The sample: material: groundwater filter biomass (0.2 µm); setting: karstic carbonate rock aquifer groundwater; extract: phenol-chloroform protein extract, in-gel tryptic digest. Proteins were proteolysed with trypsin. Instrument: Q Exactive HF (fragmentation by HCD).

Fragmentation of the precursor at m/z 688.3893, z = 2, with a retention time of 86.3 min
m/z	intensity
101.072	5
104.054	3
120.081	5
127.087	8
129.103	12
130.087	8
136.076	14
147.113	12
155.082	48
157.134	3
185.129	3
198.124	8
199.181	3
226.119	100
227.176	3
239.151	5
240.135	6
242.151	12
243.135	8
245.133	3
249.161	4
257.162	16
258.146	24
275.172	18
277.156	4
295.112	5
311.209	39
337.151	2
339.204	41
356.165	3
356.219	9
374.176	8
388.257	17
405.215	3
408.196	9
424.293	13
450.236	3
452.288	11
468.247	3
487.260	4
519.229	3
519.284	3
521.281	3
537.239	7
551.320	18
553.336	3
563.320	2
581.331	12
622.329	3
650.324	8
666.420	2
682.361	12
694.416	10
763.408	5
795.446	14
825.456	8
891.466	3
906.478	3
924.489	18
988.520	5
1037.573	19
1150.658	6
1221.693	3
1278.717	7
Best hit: PGALLELMYIQK (99%)
Theoretical neutral mass: 1374.7581 Da; Mass error: +4.3 ppm; Cleavages seen: 11 of 11
Peaks accounted for:
101.072	5	imm(Q)
104.054	3	imm(M)
120.081	5	n/a
127.087	8	a2
129.103	12	y1-H2O
130.087	8	y1-NH3
136.076	14	imm(Y)
147.113	12	y1
155.082	48	b2
157.134	3	AL-CO internal
185.129	3	AL internal
198.124	8	a3
199.181	3	LL-CO internal
226.119	100	b3
227.176	3	LL internal
239.151	5	n/a
240.135	6	n/a
242.151	12	IQ internal
243.135	8	LE internal
245.133	3	LM internal
249.161	4	YI-CO internal
257.162	16	y2-H2O
258.146	24	y2-NH3
275.172	18	y2
277.156	4	YI internal
295.112	5	MY internal
311.209	39	a4
337.151	2	n/a
339.204	41	b4
356.165	3	ELM-H2O internal
356.219	9	LLE internal
374.176	8	ELM internal
388.257	17	y3
405.215	3	YIQ internal
408.196	9	LMY internal
424.293	13	a5
450.236	3	n/a
452.288	11	b5
468.247	3	n/a
487.260	4	LELM internal
519.229	3	n/a
519.284	3	n/a
521.281	3	LMYI internal
537.239	7	ELMY internal
551.320	18	y4
553.336	3	a6
563.320	2	b6-H2O
581.331	12	b6
622.329	3	n/a
650.324	8	n/a
666.420	2	a7
682.361	12	y5
694.416	10	b7
763.408	5	n/a
795.446	14	y6
825.456	8	b8
891.466	3	n/a
906.478	3	y7-H2O
924.489	18	y7
988.520	5	b9
1037.573	19	y8
1150.658	6	y9
1221.693	3	y10
1278.717	7	y11